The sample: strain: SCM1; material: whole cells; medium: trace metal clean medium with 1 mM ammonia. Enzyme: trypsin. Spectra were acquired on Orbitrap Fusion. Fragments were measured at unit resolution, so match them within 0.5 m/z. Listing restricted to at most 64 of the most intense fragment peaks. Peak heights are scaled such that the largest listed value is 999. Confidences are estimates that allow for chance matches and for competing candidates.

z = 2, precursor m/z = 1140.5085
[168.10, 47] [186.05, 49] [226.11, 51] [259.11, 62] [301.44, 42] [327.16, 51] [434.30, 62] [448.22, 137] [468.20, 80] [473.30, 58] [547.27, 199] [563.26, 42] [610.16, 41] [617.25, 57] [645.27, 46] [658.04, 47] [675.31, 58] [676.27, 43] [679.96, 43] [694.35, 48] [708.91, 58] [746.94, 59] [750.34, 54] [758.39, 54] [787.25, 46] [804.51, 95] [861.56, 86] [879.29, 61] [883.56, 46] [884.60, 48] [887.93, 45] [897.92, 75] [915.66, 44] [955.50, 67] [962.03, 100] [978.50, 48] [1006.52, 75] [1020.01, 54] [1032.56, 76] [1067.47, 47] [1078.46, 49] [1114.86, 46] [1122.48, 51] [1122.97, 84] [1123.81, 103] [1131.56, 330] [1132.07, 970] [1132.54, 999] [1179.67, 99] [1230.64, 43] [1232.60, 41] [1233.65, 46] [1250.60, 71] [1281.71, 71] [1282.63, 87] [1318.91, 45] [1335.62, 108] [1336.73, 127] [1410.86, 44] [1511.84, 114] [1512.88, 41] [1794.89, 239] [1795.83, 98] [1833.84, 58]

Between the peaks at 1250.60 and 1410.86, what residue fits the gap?
A gap of 160.26 fits cysteine (C) with carbamidomethylation, residue mass 160.03.

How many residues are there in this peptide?
It contains 20 residues.

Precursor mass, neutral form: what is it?
That works out to 2279.002 Da: (m/z − 1.00728) × 2.

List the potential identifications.
QNDKPEGTC(+57.02)AFEVQEVGEDK [99%]

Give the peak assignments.
226.11: b(2)-NH3; 448.22: y(4); 468.20: b(4)-H2O; 547.27: y(5); 694.35: b(6)-H2O; 804.51: y(7); 897.92: y(16)²⁺; 962.03: y(17)²⁺; 1032.56: y(9); 1131.56: precursor-H2O²⁺; 1179.67: y(10); 1230.64: b(11)-H2O; 1232.60: y(11)-H2O; 1233.65: y(11)-NH3; 1250.60: y(11); 1410.86: y(12); 1511.84: y(13); 1512.88: y(13) M+1; 1794.89: y(16); 1795.83: y(16) M+1